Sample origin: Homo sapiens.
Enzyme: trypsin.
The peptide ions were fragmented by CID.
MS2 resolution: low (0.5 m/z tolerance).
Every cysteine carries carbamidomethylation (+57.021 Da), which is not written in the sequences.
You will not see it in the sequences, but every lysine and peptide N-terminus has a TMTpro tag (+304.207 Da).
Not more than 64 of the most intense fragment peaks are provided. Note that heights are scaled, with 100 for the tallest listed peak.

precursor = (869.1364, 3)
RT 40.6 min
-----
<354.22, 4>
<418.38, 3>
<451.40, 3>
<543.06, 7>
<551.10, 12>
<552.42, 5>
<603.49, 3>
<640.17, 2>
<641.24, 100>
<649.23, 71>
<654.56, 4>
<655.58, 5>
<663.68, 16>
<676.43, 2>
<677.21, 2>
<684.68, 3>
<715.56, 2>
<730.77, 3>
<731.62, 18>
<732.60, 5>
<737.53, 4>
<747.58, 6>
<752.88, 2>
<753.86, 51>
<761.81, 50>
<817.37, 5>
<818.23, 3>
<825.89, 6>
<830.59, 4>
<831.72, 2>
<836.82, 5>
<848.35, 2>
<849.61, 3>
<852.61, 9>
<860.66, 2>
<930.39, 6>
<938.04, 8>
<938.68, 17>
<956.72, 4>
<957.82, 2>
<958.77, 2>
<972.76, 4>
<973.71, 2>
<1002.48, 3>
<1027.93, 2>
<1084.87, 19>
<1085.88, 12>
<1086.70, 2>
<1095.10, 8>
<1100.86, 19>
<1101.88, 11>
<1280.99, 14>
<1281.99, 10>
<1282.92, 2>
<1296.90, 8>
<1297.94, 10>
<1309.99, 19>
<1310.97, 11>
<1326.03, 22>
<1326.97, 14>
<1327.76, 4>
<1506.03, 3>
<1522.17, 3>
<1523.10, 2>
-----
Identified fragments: y(1) 451.40, y(2) 552.42, y(3) 715.56, y(4) 830.59, y(5) 958.77, y(8) 1280.99, y(8)++ 641.24, y(11) 1522.17, y(11)++ 761.81, y(12)++ 825.89, y(15)++ 1002.48, b(1) 418.38, b(3) 603.49, b(4) 731.62, b(6) 956.72, b(7) 1084.87, b(10) 1326.03, b(10)++ 663.68, b(10)-H2O++ 654.56, b(4) isotope 732.60, y(4) isotope 831.72, b(6) isotope 957.82, b(7) isotope 1085.88, y(8) isotope 1281.99, b(10) isotope 1326.97, y(11) isotope 1523.10
Call: IGQQPQQP(+15.99)GAPPQQDYTK
Confidence: tentative, 50%
Other candidates: IGQQP(+15.99)QQPGAPPQQDYTK (speculative, 15%)
The peaks do not settle the modification site.
Measured neutral mass: 2604.387 Da